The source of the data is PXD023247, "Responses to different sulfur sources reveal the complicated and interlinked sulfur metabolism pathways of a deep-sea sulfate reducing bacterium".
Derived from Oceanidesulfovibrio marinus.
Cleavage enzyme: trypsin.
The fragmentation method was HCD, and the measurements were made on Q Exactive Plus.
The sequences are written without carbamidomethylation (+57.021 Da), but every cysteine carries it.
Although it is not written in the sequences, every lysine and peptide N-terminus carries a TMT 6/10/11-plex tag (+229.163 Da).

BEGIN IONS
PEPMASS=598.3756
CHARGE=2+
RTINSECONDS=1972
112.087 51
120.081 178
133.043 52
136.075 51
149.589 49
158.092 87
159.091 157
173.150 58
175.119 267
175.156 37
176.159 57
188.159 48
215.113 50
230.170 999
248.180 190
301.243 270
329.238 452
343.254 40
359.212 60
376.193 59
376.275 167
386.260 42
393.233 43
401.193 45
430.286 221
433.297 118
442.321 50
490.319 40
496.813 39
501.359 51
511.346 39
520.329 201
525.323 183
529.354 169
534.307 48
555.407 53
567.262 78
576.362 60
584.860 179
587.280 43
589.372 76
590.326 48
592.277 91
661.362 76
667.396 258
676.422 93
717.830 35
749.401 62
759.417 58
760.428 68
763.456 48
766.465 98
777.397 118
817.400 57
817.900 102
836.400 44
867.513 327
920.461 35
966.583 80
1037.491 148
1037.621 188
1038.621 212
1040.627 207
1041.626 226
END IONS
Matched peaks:
| m/z | ion |
|---|---|
| 120.081 | imm(F) |
| 230.170 | tag ion |
| 301.243 | a1 |
| 329.238 | b1 |
| 376.275 | y1 |
| 430.286 | b2 |
| 433.297 | y2 |
| 501.359 | a3 |
| 511.346 | b3-H2O |
| 520.329 | y3 |
| 529.354 | b3 |
| 589.372 | prec-H2O++ |
| 667.396 | y4 |
| 676.422 | b4 |
| 763.456 | b5 |
| 766.465 | y5 |
| 867.513 | y6 |
ID: VTVFSGK
P(correct): 0.99
Molecular formula: C50[13C]8H96N10[15N]2O14
Calculated mass: 1194.7378 Da
Precursor mass error: -1.0 ppm
Intensity explained: 48%
Cleavages seen: 6 of 6
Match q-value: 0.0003
Protein match: Type I-E CRISPR-associated protein Cse2/CasB (casB, A0ABX6NBQ0)
Protein positions: 82-88
Peptide ends: one end was not made by the enzyme
Residues the ladder does not order: none